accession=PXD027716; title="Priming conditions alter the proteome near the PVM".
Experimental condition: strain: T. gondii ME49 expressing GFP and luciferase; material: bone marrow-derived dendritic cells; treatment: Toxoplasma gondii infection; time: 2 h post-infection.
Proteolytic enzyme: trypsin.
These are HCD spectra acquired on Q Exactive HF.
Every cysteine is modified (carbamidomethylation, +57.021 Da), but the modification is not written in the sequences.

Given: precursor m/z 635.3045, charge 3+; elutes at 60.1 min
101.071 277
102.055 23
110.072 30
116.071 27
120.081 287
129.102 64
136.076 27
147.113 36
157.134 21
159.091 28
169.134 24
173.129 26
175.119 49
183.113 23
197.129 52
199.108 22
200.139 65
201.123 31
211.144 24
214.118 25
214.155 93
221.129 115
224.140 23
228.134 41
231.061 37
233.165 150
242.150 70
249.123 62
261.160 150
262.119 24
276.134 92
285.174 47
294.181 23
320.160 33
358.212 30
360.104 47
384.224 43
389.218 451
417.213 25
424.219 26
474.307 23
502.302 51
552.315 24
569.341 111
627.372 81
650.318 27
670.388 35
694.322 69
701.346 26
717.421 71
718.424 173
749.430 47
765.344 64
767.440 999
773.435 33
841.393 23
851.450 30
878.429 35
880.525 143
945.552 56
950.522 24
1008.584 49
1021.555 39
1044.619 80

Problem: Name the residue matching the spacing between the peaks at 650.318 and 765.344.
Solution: The residue mass of aspartate (D) is 115.027, which matches the gap of 115.026.

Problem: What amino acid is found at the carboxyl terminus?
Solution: Lysine [K].

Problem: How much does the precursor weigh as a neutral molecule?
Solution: It comes to 1902.892 Da, via (m/z − 1.00728) × 3.

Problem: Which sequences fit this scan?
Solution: M[Oxidation]KGFDVFNALDLM[Oxidation]ENK, near certain

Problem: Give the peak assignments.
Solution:
imm E	102.055
imm F	120.081
y1-18	129.102
y1	147.113
b2	276.134
y5	650.318
b6	694.322
y6-64	701.346
y6	765.344
b7	841.393
y7	878.429
Likely interfering peptide: LFQLPTPPLSR (2+), giving y1 175.119, b2 261.160, b3 389.218, b4 502.302, y5 569.341, y6 670.388, y7 767.440, y8 880.525, y9 1008.584